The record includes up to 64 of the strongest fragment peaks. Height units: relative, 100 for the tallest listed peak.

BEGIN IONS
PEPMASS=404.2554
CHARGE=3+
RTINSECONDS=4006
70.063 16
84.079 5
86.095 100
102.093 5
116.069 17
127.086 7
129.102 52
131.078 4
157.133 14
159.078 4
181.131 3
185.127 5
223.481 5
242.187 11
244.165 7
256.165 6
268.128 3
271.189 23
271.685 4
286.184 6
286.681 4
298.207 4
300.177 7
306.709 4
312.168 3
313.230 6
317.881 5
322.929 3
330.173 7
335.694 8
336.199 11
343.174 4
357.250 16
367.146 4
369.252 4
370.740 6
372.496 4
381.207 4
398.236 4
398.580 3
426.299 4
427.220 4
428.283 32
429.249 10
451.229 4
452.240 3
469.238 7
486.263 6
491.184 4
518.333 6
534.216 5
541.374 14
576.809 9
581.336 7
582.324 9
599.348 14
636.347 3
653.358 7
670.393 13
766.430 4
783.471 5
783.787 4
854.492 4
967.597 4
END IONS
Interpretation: (+43.01)-SAKVGLALALKP
P(correct): 0.55
Also possible: SAK(+43.01)VGLALALKP 0.20
Peak annotations (first sequence):
mz,ion
86.095,L/I immonium
428.283,y4
271.189,y5++
116.069,y1
357.250,y3
70.063,P immonium
157.133,int(LA-CO)
599.348,b6
541.374,y5
670.393,b7
242.187,int(LK)
429.249,b4
582.324,b6-NH3
335.694,b7++
300.177,b6++
244.165,y2
469.238,b5-NH3
653.358,b7-NH3
581.336,b6-H2O
330.173,b3
486.263,b5
256.165,int(ALA)
185.127,int(LA)
783.471,b8
967.597,b10
306.709,y6++
312.168,b3-H2O
398.580,prec-NH3+++

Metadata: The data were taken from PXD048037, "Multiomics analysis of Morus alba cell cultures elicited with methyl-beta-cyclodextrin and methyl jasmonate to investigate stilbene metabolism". Sample species: Morus alba. Sample details: material: suspension culture cells; extract: total protein, phenol extraction, tryptic digest. Digestion was done with trypsin. For these measurements the instrument was 6550 iFunnel Q-TOF LC/MS and fragmentation was done by CID.